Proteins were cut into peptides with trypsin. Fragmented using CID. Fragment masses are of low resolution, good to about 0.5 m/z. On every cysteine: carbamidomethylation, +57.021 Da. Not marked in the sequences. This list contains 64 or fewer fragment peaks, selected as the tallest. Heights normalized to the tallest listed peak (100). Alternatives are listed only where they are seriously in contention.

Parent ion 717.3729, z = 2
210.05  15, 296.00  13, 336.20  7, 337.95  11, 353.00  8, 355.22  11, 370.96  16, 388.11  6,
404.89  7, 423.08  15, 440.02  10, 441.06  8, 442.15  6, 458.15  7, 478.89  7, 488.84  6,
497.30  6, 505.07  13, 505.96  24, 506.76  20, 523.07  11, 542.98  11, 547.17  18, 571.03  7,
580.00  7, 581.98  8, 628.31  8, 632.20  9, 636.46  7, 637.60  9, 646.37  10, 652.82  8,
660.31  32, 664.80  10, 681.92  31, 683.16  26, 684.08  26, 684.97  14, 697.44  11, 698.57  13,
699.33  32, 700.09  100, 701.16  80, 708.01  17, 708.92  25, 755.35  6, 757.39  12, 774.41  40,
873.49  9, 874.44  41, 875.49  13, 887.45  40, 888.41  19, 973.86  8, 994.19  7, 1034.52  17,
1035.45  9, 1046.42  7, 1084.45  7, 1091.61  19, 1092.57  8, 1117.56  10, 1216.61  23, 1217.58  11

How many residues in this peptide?
Residue count: 15.

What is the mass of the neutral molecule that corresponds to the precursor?
The neutral mass is 1432.731 Da, from (m/z − 1.00728) × 2.

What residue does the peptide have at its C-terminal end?
The residue is lysine (K).

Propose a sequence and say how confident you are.
AAEAGFINSNAAVAK 99%

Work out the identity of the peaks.
547.17: b6
581.98: y12^2
646.37: y13^2
660.31: y7
681.92: y14^2
757.39: y8-NH3 or b8-NH3
774.41: y8
887.45: y9
888.41: y9 isotope
1034.52: y10
1035.45: y10 isotope
1046.42: b11
1091.61: y11
1092.57: y11 isotope
1117.56: b12
1216.61: b13
1217.58: b13 isotope

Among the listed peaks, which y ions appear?
y7, y8, y9, y10, y11, y12, y13 and y14.